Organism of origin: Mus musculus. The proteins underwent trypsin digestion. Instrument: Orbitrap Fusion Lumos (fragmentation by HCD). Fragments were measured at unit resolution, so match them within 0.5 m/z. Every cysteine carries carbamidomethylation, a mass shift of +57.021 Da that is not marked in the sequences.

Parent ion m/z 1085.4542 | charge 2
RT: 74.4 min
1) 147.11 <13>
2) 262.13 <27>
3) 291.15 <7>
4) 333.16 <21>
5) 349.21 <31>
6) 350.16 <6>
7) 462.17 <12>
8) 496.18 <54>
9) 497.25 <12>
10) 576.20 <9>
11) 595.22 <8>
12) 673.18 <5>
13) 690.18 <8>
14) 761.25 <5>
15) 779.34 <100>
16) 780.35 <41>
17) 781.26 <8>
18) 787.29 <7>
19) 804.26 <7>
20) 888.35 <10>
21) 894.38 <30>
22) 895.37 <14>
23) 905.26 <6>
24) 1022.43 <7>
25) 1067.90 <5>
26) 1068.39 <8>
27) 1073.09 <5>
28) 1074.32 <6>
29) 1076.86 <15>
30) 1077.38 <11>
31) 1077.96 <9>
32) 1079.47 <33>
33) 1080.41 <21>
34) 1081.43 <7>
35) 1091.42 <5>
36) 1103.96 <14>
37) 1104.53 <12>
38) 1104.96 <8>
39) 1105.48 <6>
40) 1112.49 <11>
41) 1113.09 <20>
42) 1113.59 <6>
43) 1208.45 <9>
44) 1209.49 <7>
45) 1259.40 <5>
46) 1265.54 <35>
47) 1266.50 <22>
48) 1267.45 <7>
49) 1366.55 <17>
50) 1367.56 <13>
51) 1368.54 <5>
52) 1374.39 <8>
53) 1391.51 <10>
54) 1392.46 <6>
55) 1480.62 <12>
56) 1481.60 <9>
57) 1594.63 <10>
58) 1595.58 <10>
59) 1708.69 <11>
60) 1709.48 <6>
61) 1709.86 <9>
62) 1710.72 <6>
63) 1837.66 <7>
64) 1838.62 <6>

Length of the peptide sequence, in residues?
20 residues in total.

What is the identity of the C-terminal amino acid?
The residue is lysine (K).

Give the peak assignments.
[(147.11, "y1"), (349.21, "y3"), (496.18, "y4"), (595.22, "y5"), (779.34, "y7"), (894.38, "y8"), (1022.43, "y9"), (1079.47, "y10"), (1208.45, "y11"), (1265.54, "y12"), (1366.55, "y13"), (1480.62, "y14"), (1594.63, "y15"), (1708.69, "y16"), (1837.66, "y17"), (333.16, "b3"), (462.17, "b4"), (576.20, "b5"), (690.18, "b6"), (804.26, "b7"), (905.26, "b8"), (1091.42, "b10"), (1391.51, "b13"), (761.25, "y7-H2O"), (673.18, "b6-NH3"), (787.29, "b7-NH3"), (888.35, "b8-NH3"), (1074.32, "b10-NH3"), (1259.40, "b12-NH3"), (1374.39, "b13-NH3"), (262.13, "y2 or b2"), (1077.38, "prec-NH3++"), (350.16, "y3 13C"), (497.25, "y4 13C"), (780.35, "y7 13C"), (895.37, "y8 13C"), (1080.41, "y10 13C"), (1209.49, "y11 13C"), (1266.50, "y12 13C"), (1367.56, "y13 13C"), (1392.46, "b13 13C"), (1481.60, "y14 13C"), (1595.58, "y15 13C"), (1838.62, "y17 13C")]

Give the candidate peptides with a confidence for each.
M(+15.99)NAENNNTGEGQDPSVFSDK (confidence 99%)

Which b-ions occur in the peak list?
b3, b4, b5, b6, b7, b8, b10 and b13.

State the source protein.
Steroid 17-alpha-hydroxylase/17,20 lyase (Cyp17a1, P27786), residues 270 to 289.

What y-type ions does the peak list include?
y1, y3, y4, y5, y7, y8, y9, y10, y11, y12, y13, y14, y15, y16 and y17.

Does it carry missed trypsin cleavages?
There are none.